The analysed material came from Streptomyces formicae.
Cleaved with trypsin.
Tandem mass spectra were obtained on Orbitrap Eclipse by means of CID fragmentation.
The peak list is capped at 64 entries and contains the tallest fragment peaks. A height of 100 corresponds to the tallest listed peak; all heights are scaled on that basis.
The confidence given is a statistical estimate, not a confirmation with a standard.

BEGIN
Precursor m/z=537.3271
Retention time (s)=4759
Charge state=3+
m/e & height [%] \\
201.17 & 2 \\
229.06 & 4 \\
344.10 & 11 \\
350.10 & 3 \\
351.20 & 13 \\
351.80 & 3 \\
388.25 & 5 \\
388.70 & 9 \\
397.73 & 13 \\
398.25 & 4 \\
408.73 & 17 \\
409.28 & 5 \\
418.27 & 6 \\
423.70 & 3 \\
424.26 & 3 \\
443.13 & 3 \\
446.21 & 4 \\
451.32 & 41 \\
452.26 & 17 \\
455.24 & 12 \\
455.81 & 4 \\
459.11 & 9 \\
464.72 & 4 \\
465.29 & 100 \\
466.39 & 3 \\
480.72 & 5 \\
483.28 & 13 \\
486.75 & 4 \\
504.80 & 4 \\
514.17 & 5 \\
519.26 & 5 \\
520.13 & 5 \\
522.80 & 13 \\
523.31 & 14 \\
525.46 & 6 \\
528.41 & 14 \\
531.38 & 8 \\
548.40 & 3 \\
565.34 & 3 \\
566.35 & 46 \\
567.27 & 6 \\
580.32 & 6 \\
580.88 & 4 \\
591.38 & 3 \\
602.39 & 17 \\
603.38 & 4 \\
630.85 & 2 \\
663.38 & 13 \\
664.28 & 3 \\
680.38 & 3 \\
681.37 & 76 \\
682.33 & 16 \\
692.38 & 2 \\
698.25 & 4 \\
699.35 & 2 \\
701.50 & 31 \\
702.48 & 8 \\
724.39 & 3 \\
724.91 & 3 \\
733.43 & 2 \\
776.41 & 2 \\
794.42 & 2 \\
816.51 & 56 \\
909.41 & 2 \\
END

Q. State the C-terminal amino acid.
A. Lysine, K.

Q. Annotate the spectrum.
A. y3 (681.37); b5 (816.51); y2 (566.35); y1 (451.32); b4 (701.50); y4++ (397.73); y5++ (455.24); b2 (531.38)

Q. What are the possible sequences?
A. (tmtpro)-IIAVDIDDK(tmtpro) - near certain, 99%

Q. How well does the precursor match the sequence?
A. Error in ppm: +0.7 (calculated m/z 537.3267).

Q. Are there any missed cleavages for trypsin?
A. Zero.

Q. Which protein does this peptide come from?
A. Formaldehyde dehydrogenase MscR, NAD/mycothiol-dependent / S-nitrosomycothiol reductase MscR (KY5_7790, A0A291QMM6), residues 207 to 215.

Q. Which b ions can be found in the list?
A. b2, b4 and b5.